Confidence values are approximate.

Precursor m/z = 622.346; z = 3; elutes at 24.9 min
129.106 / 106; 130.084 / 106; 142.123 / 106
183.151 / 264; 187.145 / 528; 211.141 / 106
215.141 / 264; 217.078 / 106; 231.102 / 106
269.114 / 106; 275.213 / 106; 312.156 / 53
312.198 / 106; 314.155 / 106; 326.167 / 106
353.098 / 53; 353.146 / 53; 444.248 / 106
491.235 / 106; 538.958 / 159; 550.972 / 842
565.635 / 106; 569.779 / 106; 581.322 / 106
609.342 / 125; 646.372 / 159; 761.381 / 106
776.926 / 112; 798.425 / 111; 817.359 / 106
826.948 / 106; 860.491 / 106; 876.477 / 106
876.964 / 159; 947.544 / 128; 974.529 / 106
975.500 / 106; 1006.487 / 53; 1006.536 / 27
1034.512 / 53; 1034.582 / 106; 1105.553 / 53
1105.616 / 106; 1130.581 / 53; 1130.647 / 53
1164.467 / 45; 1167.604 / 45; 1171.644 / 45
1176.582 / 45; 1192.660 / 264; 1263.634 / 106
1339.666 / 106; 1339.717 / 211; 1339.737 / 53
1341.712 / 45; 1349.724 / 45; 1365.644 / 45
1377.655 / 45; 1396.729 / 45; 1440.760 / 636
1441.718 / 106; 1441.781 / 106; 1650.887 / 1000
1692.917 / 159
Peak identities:
646.372,y5
947.544,y8 +STI
1034.582,y9 +S
1105.616,y10 +A
1192.660,y11 +S
1339.717,y12 +F
1440.760,y13 +T
1650.887,y15 +PI
550.972,y15+++
876.477,y16++ +T
215.141,b2 +LT
312.198,b3 +P
130.084,y1-NH3
187.145,a2
Leading candidate: LTPITFSASSTIEEIKK
Confidence: 99%
PTMs: none | Calculated mass: 1864.0193 Da | Intensity explained: 50% | Measured neutral mass: 1864.016 Da | Residues whose order the peaks leave open: S10-I12, E13-K17

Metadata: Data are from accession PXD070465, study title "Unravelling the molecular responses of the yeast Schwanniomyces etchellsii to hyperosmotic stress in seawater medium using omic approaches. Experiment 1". Sample details: organism: Schwanniomyces etchellsii; strain: CECT 11406; material: yeast cells. The sample was digested using trypsin. Which instrument? TripleTOF 6600+.